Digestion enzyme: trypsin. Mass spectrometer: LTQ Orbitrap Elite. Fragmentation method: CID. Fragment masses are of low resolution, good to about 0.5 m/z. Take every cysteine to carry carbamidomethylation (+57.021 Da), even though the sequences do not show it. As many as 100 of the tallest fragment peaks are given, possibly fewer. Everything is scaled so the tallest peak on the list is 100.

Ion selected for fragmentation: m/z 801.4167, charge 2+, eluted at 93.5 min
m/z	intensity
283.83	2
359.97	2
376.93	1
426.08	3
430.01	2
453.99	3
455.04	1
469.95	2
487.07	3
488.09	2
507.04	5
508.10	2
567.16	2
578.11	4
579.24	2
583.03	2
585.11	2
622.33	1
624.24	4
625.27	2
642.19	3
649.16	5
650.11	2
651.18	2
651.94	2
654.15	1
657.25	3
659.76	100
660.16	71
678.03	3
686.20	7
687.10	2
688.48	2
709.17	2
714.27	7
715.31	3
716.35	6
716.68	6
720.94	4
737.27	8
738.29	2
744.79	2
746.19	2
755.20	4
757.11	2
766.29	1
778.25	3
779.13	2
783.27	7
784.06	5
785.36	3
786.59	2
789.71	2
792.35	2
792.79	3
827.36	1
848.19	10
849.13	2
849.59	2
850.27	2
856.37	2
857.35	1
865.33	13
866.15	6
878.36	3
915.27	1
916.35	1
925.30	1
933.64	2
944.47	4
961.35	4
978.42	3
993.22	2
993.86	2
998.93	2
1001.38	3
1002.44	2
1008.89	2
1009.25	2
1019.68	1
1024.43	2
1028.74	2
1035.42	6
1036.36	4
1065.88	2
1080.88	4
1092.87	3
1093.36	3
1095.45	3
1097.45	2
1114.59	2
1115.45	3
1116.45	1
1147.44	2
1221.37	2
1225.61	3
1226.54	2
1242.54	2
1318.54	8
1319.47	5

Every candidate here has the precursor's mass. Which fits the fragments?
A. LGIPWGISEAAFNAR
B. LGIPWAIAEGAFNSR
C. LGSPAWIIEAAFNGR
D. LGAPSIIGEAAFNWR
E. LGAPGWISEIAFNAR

Select A (LGIPWGISEAAFNAR). Matched b and y fragment ions: 20 for A, 12 for B, 4 for C, 6 for D and 9 for E.

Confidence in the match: fairly high
Ion assignments:
m/z 507.04: y4
m/z 578.11: y5
m/z 649.16: y6
m/z 778.25: y7
m/z 865.33: y8
m/z 978.42: y9
m/z 1035.42: y10
m/z 1318.54: y12
m/z 659.76: y12 2+
m/z 716.35: y13 2+
m/z 567.16: b5
m/z 624.24: b6
m/z 737.27: b7
m/z 1095.45: b11
m/z 848.19: y8-NH3
m/z 961.35: y9-NH3
m/z 792.35: parent-H2O 2+
m/z 508.10: y4 13C
m/z 579.24: y5 13C
m/z 625.27: b6 13C
m/z 650.11: y6 13C
m/z 738.29: b7 13C
m/z 779.13: y7 13C
m/z 849.13: y8-NH3 13C
m/z 866.15: y8 13C
m/z 1036.36: y10 13C
m/z 1319.47: y12 13C